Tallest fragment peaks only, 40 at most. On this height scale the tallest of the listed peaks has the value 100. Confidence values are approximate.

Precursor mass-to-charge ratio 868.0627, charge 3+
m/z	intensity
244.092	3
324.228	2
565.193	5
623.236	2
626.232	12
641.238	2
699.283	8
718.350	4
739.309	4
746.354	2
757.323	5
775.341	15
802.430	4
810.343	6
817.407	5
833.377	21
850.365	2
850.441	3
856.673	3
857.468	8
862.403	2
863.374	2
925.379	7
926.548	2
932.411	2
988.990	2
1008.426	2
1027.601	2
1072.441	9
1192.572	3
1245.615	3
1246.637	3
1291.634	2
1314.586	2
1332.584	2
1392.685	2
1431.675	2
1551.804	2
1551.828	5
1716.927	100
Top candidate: ENIEDLPDKYDVVFDAIGM(ox)C(cam)DK
Certainty: 90%
Lower-ranked matches: -
Monoisotopic mass: 2601.1615 Da
Error: +1.8 ppm
Matched intensity: 18%
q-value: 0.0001
Order not shown by the fragments: E1-N2, I3-D11, G18-K22
Labelled peaks: {"244.092": "b2", "626.232": "y5", "739.309": "y6", "810.343": "y7", "925.379": "y8", "988.990": "b17^2", "1072.441": "y9", "1314.586": "b11-18", "1332.584": "b11", "1431.675": "b12"}

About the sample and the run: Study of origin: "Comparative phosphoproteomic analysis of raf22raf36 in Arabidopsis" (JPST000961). Organism of origin: Arabidopsis thaliana. The study examines how the Raf-like kinases Raf36 and Raf22, which act downstream of SnRK2 kinases, shape abscisic acid (ABA) signalling in Arabidopsis. Phosphoproteomes of wild-type and raf22raf36-1 double mutant plants were compared to find proteins phosphorylated downstream of these kinases. Enzyme: trypsin. Recorded on TripleTOF 5600.